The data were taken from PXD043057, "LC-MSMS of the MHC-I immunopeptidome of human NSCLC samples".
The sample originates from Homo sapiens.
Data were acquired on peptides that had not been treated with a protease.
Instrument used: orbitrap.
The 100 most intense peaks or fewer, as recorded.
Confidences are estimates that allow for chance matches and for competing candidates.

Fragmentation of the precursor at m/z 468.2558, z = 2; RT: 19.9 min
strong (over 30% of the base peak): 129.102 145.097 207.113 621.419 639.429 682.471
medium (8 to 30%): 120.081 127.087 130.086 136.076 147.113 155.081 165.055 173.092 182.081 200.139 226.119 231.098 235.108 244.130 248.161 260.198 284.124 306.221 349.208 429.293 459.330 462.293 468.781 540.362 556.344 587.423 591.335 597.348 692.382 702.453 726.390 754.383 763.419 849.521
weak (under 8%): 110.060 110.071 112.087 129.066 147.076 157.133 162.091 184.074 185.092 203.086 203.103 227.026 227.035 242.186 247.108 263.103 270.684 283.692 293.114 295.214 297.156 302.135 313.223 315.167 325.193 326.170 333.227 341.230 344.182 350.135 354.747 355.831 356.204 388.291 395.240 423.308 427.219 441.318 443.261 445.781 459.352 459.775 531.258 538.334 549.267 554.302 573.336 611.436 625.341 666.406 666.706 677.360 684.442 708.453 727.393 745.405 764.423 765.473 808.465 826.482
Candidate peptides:
1. ATATELTTK - 0.99
Molecular formula: C39H70N10O16 | Monoisotopic mass: 934.4971 Da | Error: -0.1 ppm | Backbone bonds with an ion: 7 of 8 | Observed mass: 934.497 Da | Order not fixed by the main ion series: A1-T2
Matched peaks: y1-H2O = 129.102; a2 = 145.097; b2-H2O = 155.081; y7 = 763.419; y1 = 147.113; b2 = 173.092; y6 = 692.382; y3 = 349.208; y1-NH3 = 130.086; y4 = 462.293; int. ATE-H2O = 284.124; y2 = 248.161; b3-H2O = 226.119; y5 = 591.335; b3 = 244.130; int. ATE = 302.135; int. TEL = 344.182; y7-H2O = 745.405; y7 13C = 764.423; int. TEL-H2O = 326.170
Likely interfering peptide: SFDKAKLK (2+), giving b2 = 235.108; y2 = 260.198; b3 = 350.135; y3 = 388.291; y4 = 459.330; b5 = 549.267; y5 = 587.423; b6 = 677.360; y6 = 702.453; y7 = 849.521